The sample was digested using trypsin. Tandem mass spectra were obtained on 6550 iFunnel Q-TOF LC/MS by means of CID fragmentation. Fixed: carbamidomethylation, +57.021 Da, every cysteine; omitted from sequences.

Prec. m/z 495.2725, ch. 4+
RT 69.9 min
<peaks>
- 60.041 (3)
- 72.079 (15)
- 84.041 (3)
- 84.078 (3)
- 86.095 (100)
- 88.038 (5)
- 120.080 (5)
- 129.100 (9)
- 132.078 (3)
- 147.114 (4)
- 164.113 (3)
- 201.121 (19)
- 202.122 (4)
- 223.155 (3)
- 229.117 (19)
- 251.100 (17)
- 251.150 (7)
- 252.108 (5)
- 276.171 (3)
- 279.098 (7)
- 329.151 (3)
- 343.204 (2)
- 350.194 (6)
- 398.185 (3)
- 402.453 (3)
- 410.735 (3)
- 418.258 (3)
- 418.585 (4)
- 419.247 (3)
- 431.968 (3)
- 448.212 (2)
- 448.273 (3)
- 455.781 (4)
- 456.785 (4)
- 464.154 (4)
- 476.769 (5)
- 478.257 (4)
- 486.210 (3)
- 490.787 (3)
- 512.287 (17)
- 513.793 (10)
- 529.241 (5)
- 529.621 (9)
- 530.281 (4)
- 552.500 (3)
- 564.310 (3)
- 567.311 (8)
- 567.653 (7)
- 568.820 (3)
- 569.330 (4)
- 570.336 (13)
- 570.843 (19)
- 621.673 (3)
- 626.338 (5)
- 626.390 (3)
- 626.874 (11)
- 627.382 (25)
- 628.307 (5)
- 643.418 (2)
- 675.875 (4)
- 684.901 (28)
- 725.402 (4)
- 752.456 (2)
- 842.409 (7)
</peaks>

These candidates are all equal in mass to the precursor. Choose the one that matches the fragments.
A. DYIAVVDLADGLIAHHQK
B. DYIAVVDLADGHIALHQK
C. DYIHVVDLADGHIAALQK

C: DYIHVVDLADGHIAALQK. Count the b and y ions that match: 5 for A, 5 for B and 17 for C.

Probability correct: 90%
Interpreted peaks:
147.114,y1
643.418,y6
419.247,y8++
476.769,y9++
512.287,y10++
568.820,y11++
626.338,y12++
675.875,y13++
725.402,y14++
529.621,y15+++
567.311,y16+++
621.673,y17+++
279.098,b2
529.241,b4
628.307,b5
842.409,b7
478.257,b8++
626.390,y6-NH3
410.735,y8-NH3++
88.038,a1
251.100,a2
201.121,int(DL-CO)
223.155,int(IH-CO)
229.117,int(DL)
251.150,int(IH)
72.079,V immonium
86.095,L/I immonium